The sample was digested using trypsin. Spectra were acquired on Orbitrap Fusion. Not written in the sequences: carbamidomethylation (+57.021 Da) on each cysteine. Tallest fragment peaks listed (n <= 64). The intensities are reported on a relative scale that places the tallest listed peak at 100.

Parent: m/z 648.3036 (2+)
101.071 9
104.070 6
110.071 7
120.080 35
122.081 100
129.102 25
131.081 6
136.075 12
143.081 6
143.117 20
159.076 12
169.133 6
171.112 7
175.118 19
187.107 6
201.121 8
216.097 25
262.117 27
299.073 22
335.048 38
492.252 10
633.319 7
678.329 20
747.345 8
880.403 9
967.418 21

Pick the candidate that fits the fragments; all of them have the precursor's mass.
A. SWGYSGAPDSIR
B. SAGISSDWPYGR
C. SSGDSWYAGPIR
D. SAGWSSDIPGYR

Answer: B

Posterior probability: 0.99
Peak annotations:
- y(1), 175.118
- y(4), 492.252
- y(5), 678.329
- y(7), 880.403
- y(8), 967.418
- b(2), 159.076
- b(3), 216.097
- a(2), 131.081
- imm(Y), 136.075